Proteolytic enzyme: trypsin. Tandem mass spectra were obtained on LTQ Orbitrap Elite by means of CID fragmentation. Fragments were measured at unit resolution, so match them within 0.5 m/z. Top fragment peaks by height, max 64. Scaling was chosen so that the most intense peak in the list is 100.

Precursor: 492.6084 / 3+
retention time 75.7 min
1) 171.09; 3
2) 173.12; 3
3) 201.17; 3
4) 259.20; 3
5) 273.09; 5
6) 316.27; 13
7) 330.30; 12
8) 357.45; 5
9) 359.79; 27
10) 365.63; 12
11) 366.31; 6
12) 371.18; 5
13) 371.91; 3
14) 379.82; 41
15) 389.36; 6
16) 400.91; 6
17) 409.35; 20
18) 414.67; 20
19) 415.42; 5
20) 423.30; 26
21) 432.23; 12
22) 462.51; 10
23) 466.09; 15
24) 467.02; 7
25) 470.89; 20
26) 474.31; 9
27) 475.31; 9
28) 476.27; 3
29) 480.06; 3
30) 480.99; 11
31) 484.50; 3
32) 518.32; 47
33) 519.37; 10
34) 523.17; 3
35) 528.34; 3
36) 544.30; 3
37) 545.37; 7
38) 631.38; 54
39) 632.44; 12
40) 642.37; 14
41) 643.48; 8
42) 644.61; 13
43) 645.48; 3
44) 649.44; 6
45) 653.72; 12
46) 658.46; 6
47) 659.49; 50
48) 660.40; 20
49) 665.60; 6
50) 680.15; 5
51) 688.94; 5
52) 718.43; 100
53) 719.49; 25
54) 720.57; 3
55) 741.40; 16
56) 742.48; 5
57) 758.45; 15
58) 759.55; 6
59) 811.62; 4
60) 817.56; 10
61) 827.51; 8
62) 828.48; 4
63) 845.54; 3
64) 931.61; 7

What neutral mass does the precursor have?
1474.803 Da [(m/z − 1.00728) × 3].

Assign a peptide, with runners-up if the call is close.
#1 VANFLNVSLEELK 99%

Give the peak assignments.
171.09  b2
316.27  y5^2
330.30  b6^2
359.79  y6^2
379.82  b7^2
389.36  y3
409.35  y7^2
423.30  b8^2
432.23  b4
466.09  y8^2
470.89  b9-18^2
518.32  y4
519.37  y4 M+1
528.34  b5-17
544.30  b10^2
545.37  b5
631.38  y5
632.44  y5 M+1
642.37  b6-17
643.48  b6-17 M+1
644.61  y11-18^2
653.72  y11^2
659.49  b6
660.40  b6 M+1
688.94  y12^2
718.43  y6
719.49  y6 M+1
741.40  b7-17
742.48  b7-17 M+1
758.45  b7
759.55  b7 M+1
817.56  y7
827.51  b8-18
845.54  b8
931.61  y8